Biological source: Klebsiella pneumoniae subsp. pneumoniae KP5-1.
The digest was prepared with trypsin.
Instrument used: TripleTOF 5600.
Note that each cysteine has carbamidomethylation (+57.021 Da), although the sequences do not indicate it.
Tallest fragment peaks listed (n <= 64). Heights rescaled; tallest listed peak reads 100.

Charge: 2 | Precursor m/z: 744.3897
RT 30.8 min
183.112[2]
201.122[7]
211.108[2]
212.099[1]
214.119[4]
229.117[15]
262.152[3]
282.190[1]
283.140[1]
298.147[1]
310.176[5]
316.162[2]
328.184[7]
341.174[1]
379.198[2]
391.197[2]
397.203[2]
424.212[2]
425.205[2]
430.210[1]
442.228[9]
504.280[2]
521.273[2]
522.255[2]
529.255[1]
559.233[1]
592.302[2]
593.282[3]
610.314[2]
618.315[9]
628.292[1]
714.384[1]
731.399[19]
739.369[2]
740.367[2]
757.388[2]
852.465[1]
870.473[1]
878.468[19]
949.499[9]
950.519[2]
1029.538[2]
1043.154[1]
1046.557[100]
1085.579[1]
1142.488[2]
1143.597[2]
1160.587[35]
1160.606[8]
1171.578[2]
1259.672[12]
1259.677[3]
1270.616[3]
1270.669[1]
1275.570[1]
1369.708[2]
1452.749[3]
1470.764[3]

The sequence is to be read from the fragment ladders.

The 2+ precursor at m/z 744.3897 corresponds to a neutral mass of 1486.765 Da.

y ions, from the C-terminus, starting at water plus a proton (19.018):
y2 262.152: +243.134 = a gap consistent with D + K, or R + S
y3 391.197: +129.045 = E
y4 504.280: +113.083 = L/I
y5 618.315: +114.035 = N
y6 731.399: +113.084 = L/I
y7 878.468: +147.069 = F
y8 949.499: +71.031 = A
y9 1046.557: +97.058 = P
y10 1160.606: +114.049 = N
y11 1259.672: +99.066 = V
Subtract the last y ion from the whole peptide (MH+): 228.10 = a gap consistent with D + L/I, or E + V, or M + P, or N + N

b ladder from the N-terminus, baseline proton = 1.007:
b2 229.117: +228.110 = a gap consistent with D + L/I, or E + V, or M + P
b3 328.184: +99.067 = V
b4 442.228: +114.044 = N
b6 610.314: +168.086 = a gap consistent with A + P
b7 757.388: +147.074 = F
b8 870.473: +113.085 = L/I

Putting the steps together: [228.110]VNPAFLNLE[243.134]. This is not a full sequence. L = Leu or Ile.

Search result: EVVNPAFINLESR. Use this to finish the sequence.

228.110 = EV (calculated 228.111)
243.134 = SR (calculated 243.133)
The whole peptide comes to 1486.778 Da, against 1486.765 measured.

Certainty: near certain, 99%
Peak labels:
262.15 y(2)
391.20 y(3)
504.28 y(4)
618.32 y(5)
731.40 y(6)
878.47 y(7)
949.50 y(8)
1046.56 y(9)
1160.61 y(10)
1259.67 y(11)
229.12 b(2)
328.18 b(3)
442.23 b(4)
610.31 b(6)
757.39 b(7)
870.47 b(8)
714.38 y(6)-NH3
1029.54 y(9)-NH3
1143.60 y(10)-NH3
211.11 b(2)-H2O
310.18 b(3)-H2O
424.21 b(4)-H2O
425.21 b(4)-NH3
521.27 b(5)-H2O
522.26 b(5)-NH3
592.30 b(6)-H2O
593.28 b(6)-NH3
739.37 b(7)-H2O
740.37 b(7)-NH3
852.47 b(8)-H2O
201.12 a(2)
212.10 internal NP
214.12 internal VN
283.14 internal NPA
316.16 internal PAF
430.21 internal NPAF